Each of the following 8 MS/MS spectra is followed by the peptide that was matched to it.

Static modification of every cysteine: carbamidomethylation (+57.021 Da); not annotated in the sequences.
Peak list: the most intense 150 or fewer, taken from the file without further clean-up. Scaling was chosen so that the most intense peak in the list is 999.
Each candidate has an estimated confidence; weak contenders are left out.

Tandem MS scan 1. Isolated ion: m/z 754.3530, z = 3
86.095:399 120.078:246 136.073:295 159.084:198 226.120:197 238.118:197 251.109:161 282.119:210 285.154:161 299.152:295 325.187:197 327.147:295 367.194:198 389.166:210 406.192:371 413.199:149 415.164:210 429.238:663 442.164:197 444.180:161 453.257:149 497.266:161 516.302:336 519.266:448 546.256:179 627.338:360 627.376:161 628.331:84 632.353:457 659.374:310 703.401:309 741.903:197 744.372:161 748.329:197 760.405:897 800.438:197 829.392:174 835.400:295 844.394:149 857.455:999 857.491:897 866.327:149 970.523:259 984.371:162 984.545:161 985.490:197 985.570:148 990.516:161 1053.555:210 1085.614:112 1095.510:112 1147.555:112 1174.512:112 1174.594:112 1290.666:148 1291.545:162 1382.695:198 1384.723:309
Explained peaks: 86.095 is immonium L/I | 120.078 is immonium F | 136.073 is immonium Y | 389.166 is y3-NH3 | 406.192 is y3 | 429.238 is y8^2+ | 519.266 is y4 | 632.353 is y5 | 703.401 is y6 | 748.329 is precursor-H2O^3+ | 760.405 is y7 | 857.455 is y8 | 866.327 is b6
Interpretation: YYFYDNYFDLPGALLCAR
Reliability: strong
Other possibilities: none
Modified residues: only the fixed ones; Share of listed intensity explained: 38%; Taxon: Homo sapiens

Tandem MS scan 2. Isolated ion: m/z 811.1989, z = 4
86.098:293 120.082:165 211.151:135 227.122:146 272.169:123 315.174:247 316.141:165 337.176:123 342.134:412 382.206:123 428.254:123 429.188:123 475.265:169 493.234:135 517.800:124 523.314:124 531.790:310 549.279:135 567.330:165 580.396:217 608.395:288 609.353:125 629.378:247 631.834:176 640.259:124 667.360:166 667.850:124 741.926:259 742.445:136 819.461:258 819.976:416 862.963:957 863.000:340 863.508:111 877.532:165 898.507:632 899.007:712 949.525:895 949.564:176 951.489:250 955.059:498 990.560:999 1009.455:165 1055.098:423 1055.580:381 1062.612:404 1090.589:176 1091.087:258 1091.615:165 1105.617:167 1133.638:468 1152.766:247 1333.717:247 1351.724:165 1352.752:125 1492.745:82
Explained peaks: 86.098 is immonium L/I | 272.169 is y2 | 342.134 is internal-PED | 475.265 is b8^2+ | 567.330 is b10^2+ | 580.396 is a5 | 608.395 is b5 | 631.834 is b11^2+ | 667.360 is b12^2+ | 819.461 is y14^2+ | 863.000 is y15^2+ | 863.508 is y15^2+ M+1 | 898.507 is y16^2+ | 899.007 is y16^2+ M+1 | 949.525 is b8 | 955.059 is y17^2+ | 990.560 is y18^2+ | 1055.098 is y19^2+ | 1062.612 is b9 | 1090.589 is y20^2+ | 1091.087 is y20^2+ M+1 | 1133.638 is b10 | 1333.717 is b12 | 1351.724 is y11-NH3
Interpretation: LQRPLPEDLAEALASGVILCQLANQLRPR
Reliability: strong
Other possibilities: none
Modified residues: only the fixed ones; Share of listed intensity explained: 57%; Taxon: Homo sapiens

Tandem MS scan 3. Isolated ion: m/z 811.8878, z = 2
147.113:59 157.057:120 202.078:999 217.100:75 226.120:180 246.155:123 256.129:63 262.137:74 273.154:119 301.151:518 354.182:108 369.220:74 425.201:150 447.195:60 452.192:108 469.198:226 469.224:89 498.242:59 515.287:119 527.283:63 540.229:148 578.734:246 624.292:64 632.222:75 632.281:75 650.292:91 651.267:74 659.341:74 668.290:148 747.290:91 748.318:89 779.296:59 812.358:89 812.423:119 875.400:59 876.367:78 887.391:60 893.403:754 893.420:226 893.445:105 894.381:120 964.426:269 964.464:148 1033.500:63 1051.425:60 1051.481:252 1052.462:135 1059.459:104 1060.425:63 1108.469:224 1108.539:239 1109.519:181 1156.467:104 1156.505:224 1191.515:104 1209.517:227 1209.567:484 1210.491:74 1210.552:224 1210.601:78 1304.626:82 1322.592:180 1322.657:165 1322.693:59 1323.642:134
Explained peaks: 147.113 is y1 | 202.078 is b2 | 226.120 is internal-PQ | 256.129 is internal-SAP | 262.137 is y2 | 273.154 is a3 | 301.151 is b3 | 425.201 is y3 | 447.195 is y7^2+ | 515.287 is b5 | 540.229 is y4 | 651.267 is y5-NH3 | 659.341 is b7 | 668.290 is y5 | 747.290 is internal-PQQDYD | 875.400 is y7-H2O | 876.367 is y7-NH3 | 893.403 is y7 | 964.426 is y8 | 1051.481 is y9 | 1108.469 is y10 | 1191.515 is y11-H2O | 1209.517 is y11 | 1304.626 is y12-H2O
Interpretation: SNVLTGSAPQQDYDK
Reliability: very strong
Other possibilities: none
Modified residues: none; Share of listed intensity explained: 49%; Taxon: Homo sapiens

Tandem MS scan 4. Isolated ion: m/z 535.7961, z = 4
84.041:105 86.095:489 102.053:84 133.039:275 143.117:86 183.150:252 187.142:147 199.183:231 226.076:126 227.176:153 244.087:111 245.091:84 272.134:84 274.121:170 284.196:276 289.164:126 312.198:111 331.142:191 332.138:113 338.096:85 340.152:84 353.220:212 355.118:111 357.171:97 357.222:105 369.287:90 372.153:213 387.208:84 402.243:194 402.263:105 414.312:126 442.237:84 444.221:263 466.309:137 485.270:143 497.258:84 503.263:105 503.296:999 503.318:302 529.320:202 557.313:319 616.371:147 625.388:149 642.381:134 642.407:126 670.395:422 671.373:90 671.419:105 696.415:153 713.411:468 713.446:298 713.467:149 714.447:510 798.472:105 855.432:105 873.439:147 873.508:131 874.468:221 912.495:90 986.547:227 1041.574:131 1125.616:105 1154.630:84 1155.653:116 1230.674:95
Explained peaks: 86.095 is immonium L/I | 199.183 is a2 | 227.176 is b2 | 272.134 is y2-NH3 | 284.196 is b3 | 289.164 is y2 | 331.142 is internal-GLC | 357.222 is y6^2+ | 372.153 is internal-QNE | 387.208 is internal-LCL | 402.243 is y3 | 485.270 is y8-NH3^2+ | 503.296 is y4 | 529.320 is a5 | 557.313 is b5 | 616.371 is y5 | 670.395 is b6 | 696.415 is y6-NH3 | 713.446 is y6 | 986.547 is y8 | 1154.630 is b10
Interpretation: ILGLCLLQNELCPITLNR
Reliability: very strong
Other possibilities: none
Modified residues: only the fixed ones; Share of listed intensity explained: 44%; Taxon: Homo sapiens

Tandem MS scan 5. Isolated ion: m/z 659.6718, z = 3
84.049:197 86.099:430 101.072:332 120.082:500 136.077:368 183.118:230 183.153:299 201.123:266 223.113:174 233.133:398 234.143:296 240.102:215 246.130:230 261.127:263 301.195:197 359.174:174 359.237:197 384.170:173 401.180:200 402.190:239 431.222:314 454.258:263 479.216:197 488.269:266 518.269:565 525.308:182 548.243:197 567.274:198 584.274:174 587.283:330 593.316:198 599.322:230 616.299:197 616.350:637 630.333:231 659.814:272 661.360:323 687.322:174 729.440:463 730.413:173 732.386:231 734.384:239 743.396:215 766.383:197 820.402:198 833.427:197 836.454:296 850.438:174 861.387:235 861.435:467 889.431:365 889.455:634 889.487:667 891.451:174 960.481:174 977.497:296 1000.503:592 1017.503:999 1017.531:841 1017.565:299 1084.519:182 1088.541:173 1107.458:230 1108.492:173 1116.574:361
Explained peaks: 86.099 is immonium L/I | 101.072 is immonium Q | 233.133 is a2 | 261.127 is b2 | 359.237 is y3 | 401.180 is b4-H2O | 518.269 is b5 | 587.283 is b6-H2O | 599.322 is y5-NH3 | 616.350 is y5 | 729.440 is y6 | 850.438 is y15-NH3^2+ | 889.455 is y7 | 960.481 is b9 | 1000.503 is y8-NH3 | 1017.503 is y8 | 1088.541 is b10 | 1116.574 is y9
Interpretation: M[Oxidation]LSAVSQQVQCIQEALR
Reliability: very strong
Other possibilities: none
Modified residues: oxidation on M1; Share of listed intensity explained: 37%; Taxon: Homo sapiens

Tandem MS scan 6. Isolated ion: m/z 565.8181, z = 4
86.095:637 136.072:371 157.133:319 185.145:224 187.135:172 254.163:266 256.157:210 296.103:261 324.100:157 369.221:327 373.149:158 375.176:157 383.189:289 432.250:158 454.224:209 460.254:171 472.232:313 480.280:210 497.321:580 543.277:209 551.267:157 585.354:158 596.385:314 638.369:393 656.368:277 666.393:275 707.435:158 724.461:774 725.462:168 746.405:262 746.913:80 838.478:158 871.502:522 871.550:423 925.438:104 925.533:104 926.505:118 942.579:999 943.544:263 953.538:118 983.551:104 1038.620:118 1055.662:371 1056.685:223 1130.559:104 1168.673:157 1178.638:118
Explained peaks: 86.095 is immonium L/I | 136.072 is immonium Y | 157.133 is a2 | 383.189 is b4-H2O | 460.254 is internal-IAFQ | 497.321 is y4 | 596.385 is y5 | 656.368 is b7 | 666.393 is y11^2+ | 746.405 is y12^2+ | 746.913 is y12^2+ M+1 | 838.478 is y14^2+ | 871.502 is y7 | 925.533 is y8-NH3 | 1038.620 is y9-NH3
Interpretation: ALSELAALCYLIAFQVPRPK
Reliability: strong
Other possibilities: none
Modified residues: only the fixed ones; Share of listed intensity explained: 36%

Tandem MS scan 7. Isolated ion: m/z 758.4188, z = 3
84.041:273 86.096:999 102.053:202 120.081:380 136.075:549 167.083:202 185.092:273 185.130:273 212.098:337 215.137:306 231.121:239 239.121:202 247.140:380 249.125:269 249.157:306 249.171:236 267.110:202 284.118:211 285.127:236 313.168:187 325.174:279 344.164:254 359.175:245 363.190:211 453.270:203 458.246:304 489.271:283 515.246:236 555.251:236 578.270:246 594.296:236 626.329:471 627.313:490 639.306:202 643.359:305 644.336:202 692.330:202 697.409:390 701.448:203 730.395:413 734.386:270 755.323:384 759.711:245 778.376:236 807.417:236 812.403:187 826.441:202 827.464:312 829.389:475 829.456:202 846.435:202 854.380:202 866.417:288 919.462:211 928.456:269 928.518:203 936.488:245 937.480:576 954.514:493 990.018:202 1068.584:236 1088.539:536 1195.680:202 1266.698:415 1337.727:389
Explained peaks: 86.096 is immonium L/I | 120.081 is immonium F | 136.075 is immonium Y | 249.157 is a2 | 489.271 is y4 | 626.329 is y5 | 734.386 is b6-H2O | 826.441 is y7 | 936.488 is y8-H2O | 937.480 is y8-NH3 | 954.514 is y8 | 1266.698 is y11 | 1337.727 is y12
Interpretation: IYQTFVALAAQLQSIHENVK
Reliability: strong
Other possibilities: none
Modified residues: none; Share of listed intensity explained: 29%; Taxon: Homo sapiens

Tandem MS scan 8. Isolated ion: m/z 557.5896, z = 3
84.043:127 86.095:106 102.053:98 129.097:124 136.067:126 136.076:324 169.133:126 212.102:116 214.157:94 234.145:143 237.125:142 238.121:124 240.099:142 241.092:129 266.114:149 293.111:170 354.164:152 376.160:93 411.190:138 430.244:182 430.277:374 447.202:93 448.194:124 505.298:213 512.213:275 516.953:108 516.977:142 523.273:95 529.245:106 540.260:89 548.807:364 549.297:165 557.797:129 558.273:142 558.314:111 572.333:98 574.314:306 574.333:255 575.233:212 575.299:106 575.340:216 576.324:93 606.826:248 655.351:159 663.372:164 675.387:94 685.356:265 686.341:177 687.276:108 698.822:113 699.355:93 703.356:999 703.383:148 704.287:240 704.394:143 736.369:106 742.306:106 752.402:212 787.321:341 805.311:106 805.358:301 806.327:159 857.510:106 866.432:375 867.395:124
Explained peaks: 84.043 is immonium E-H2O | 102.053 is a1 | 136.076 is immonium Y | 234.145 is y2 | 240.099 is b2-H2O | 574.314 is y6 | 575.233 is b5 | 685.356 is y7-H2O | 686.341 is y7-NH3 | 698.822 is y13-NH3^2+ | 703.356 is y7 | 704.287 is b6 | 787.321 is b7-H2O | 866.432 is y8
Interpretation: EQGPYETYEGSPVSK
Reliability: strong
Other possibilities: none
Modified residues: none; Share of listed intensity explained: 34%; Taxon: Homo sapiens

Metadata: Species sampled: Homo sapiens. enzyme=trypsin. Instrument = TripleTOF 5600.